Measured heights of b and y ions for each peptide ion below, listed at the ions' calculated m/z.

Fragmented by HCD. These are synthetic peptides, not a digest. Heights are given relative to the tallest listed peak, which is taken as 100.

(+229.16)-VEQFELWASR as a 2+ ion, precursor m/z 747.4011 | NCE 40
[175.119,79] [y1]
[262.151,17] [y2]
[329.239,55] [b1]
[333.188,19] [y3]
[458.281,53] [b2]
[519.267,22] [y4]
[586.340,65] [b3]
[632.352,49] [y5]
[761.394,11] [y6]
[862.451,100] [b5]
[908.462,15] [y7]
[975.535,43] [b6]
[1036.521,17] [y8]
[1161.614,3] [b7]
[1165.564,21] [y9]
[1319.683,7] [b9]

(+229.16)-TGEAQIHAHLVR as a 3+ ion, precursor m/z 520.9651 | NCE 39
[175.119,69] [y1]
[262.669,7] [y4^2+]
[274.187,12] [y2]
[331.218,8] [b1]
[366.717,9] [y6^2+]
[387.271,15] [y3]
[388.239,13] [b2]
[483.764,7] [b7^2+]
[517.282,100] [b3]
[519.282,9] [b8^2+]
[524.330,39] [y4]
[587.328,3] [y10^2+]
[587.812,3] [b9^2+]
[588.319,68] [b4]
[595.367,55] [y5]
[716.378,95] [b5]
[732.426,37] [y6]
[829.462,17] [b6]
[845.510,7] [y7]
[966.521,1] [b7]
[973.569,1] [y8]
[1044.606,1] [y9]

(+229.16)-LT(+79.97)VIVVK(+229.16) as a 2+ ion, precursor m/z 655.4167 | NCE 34
[343.254,80] [b1]
[344.252,9] [y4^2+]
[376.276,75] [y1]
[475.344,61] [y2]
[524.268,36] [b2]
[574.413,79] [y3]
[623.337,14] [b3]
[687.497,83] [y4]
[736.421,20] [b4]
[786.565,100] [y5]
[835.489,11] [b5]
[934.558,7] [b6]
[967.579,2] [y6]